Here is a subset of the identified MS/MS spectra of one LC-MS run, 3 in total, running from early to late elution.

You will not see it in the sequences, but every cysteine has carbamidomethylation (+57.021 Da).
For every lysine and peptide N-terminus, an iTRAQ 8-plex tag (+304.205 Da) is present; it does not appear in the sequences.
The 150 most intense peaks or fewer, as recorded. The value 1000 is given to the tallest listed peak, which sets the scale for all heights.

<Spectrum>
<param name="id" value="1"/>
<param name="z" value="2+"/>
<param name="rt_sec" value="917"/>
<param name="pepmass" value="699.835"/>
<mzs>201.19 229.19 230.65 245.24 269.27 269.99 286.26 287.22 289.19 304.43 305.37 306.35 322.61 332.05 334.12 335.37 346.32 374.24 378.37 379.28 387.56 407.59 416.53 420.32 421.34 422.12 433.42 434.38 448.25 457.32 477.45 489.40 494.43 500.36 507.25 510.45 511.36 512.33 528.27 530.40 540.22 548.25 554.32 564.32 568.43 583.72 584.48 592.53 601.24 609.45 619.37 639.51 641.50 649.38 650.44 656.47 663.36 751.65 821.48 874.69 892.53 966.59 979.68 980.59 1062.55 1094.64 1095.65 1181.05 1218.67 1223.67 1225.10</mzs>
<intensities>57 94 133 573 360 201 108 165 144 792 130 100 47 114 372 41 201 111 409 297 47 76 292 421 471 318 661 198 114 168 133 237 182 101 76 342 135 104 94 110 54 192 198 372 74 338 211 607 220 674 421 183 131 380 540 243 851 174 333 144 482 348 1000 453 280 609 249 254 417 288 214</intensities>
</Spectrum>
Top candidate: DSAATTDEER, 99%
Molecular formula: C48[13C]7H91N16[15N]O25
Calculated monoisotopic mass: 1397.6577 Da
Explained intensity: 32%
Bond coverage: 7 of 9
Assigned peaks: 286.26 is y2-H2O, 287.22 is y2-NH3, 304.43 is y2, 420.32 is b1, 433.42 is y3, 434.38 is y3 M+1, 489.40 is b2-H2O, 507.25 is b2, 530.40 is y4-H2O, 548.25 is y4, 649.38 is y5, 821.48 is y7, 892.53 is y8, 966.59 is b7, 979.68 is y9, 980.59 is y9 M+1, 1095.65 is b8

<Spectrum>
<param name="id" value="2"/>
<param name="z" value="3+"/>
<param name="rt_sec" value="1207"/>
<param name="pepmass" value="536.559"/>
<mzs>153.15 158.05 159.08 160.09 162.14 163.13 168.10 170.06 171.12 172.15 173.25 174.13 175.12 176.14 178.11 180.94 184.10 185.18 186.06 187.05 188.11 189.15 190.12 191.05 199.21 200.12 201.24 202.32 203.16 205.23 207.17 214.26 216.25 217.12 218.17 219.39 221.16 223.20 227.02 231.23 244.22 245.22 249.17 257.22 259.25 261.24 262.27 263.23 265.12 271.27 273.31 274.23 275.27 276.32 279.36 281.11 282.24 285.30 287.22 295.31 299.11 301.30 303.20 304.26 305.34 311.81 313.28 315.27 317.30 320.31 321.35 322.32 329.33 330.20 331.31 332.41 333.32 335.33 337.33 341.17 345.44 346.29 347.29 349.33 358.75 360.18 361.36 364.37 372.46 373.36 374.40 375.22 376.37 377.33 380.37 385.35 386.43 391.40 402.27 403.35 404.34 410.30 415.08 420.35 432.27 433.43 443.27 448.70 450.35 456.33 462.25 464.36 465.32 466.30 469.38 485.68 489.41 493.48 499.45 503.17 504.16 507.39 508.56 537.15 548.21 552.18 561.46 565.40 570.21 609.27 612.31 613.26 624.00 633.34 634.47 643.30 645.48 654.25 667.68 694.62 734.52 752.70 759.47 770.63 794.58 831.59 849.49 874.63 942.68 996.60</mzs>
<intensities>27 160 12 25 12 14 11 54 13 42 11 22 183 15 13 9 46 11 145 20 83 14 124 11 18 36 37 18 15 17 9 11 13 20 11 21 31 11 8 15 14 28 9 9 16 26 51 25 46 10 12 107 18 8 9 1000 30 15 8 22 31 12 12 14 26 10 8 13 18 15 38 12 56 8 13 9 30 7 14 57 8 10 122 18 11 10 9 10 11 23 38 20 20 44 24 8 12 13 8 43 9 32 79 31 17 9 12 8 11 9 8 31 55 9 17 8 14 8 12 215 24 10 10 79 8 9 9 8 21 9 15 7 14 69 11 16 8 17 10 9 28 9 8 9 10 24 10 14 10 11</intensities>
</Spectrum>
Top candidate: CM(ox)M(ox)DTDDEVR, 90%
Molecular formula: C54[13C]7H102N17[15N]O26S3
Calculated monoisotopic mass: 1606.6580 Da
Explained intensity: 14%
Bond coverage: 6 of 9
Assigned peaks: 158.05 is y1-NH3, 175.12 is y1, 274.23 is y2, 403.35 is y3, 404.34 is y3 M+1, 465.32 is b1, 466.30 is b1 M+1, 633.34 is y5, 634.47 is y5 M+1, 734.52 is y6

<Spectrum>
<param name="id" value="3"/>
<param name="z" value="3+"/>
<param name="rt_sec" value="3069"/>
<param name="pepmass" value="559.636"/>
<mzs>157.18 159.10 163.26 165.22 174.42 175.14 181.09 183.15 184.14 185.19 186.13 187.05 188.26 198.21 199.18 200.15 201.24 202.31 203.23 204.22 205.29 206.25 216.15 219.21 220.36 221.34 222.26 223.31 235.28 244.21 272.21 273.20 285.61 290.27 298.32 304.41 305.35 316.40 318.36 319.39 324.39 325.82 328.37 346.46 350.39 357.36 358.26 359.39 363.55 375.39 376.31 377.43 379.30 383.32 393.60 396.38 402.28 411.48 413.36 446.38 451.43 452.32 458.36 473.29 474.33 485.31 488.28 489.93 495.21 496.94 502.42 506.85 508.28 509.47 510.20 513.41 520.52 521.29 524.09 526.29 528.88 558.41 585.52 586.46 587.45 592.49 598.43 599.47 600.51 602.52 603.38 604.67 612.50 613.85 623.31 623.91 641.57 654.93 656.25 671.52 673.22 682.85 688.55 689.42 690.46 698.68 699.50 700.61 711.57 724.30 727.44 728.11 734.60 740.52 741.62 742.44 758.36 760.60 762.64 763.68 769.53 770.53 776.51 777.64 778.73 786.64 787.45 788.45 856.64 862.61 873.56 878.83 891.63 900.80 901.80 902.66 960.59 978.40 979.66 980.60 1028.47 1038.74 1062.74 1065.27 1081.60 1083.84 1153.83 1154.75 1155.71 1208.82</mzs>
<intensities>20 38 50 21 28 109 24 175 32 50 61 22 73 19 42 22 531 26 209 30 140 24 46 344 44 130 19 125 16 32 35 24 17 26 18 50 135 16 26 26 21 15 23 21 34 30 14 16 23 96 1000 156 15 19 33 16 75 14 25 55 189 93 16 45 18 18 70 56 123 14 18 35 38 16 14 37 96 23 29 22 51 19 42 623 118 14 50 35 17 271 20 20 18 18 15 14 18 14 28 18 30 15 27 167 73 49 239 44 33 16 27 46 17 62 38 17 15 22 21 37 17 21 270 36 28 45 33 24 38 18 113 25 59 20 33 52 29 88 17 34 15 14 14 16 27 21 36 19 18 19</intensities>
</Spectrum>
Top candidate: NSSPNSSPRTLGR, 98%
Molecular formula: C61[13C]7H117N24[15N]O24
Calculated monoisotopic mass: 1675.8908 Da
Explained intensity: 20%
Bond coverage: 6 of 12
Assigned peaks: 175.14 is y1, 350.39 is y6++, 446.38 is y4, 586.46 is y11++, 602.52 is y5, 603.38 is y5 M+1, 699.50 is y6, 700.61 is y6 M+1, 776.51 is a5, 873.56 is y8, 978.40 is b7

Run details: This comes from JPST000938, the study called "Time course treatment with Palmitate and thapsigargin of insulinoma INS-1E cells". Organism of origin: Rattus rattus. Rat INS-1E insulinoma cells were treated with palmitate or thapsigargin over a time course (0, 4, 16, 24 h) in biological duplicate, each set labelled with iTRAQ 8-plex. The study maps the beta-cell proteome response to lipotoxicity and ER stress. The sample: material: INS-1E insulinoma cells; strain: INS-1E. Digestion: trypsin. Mass spectrometer: LTQ Orbitrap Velos. Fragmentation method: CID. Low-resolution MS/MS; allow 0.5 m/z on fragment masses.